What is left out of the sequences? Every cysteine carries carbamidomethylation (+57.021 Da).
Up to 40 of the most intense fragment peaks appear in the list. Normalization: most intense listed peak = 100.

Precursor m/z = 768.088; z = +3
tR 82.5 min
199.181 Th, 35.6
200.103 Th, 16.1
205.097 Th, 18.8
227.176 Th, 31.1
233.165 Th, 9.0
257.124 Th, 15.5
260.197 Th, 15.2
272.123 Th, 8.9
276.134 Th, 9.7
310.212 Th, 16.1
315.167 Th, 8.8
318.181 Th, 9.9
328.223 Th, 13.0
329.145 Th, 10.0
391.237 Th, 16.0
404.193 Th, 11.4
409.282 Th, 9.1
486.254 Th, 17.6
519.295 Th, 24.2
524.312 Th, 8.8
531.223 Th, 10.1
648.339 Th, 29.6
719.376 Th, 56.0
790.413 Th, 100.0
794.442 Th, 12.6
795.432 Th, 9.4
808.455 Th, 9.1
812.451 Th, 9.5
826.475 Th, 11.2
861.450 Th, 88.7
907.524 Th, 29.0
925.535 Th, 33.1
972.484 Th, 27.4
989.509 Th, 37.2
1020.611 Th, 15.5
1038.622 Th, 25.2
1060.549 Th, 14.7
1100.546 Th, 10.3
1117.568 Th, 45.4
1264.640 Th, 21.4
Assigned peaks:
199.181,a2
200.103,internal-AQ
205.097,internal-FG
227.176,b2
257.124,internal-GAQ
260.197,y2
272.123,internal-DGV
276.134,internal-FGA
310.212,b3-H2O
315.167,internal-TVN
318.181,internal-LFG
328.223,b3
329.145,internal-AEQ
391.237,y3
404.193,internal-FGAQ
409.282,b4-H2O
486.254,y9-H2O²⁺
519.295,y4
524.312,b5-NH3
648.339,y5
719.376,y6
790.413,y7
808.455,b8-H2O
826.475,b8
861.450,y8
907.524,b9-H2O
925.535,b9
972.484,y9-NH3
989.509,y9
1020.611,b10-H2O
1038.622,b10
1060.549,y10
1100.546,y11-NH3
1117.568,y11
1264.640,y12
Interpretation: LLTVNLDGVLFGAQAAAEQMIK
ID confidence: 0.99
Also possible: none
Modifications: none
Share of listed intensity explained: 94%
Backbone bonds with an ion: 15 of 21
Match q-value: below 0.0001
From protein: Glucose 1-dehydrogenase (GPY51_03995, A0A6L9JG89)
Location: 114-135
Residues the ladder does not order: V4-G8, I21-K22

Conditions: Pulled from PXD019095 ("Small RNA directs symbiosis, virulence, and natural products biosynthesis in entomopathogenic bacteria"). The origin of the sample is Photorhabdus laumondii. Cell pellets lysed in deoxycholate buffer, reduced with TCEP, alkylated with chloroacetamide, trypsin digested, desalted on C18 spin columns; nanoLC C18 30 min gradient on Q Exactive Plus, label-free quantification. Peptides were generated by digestion with trypsin.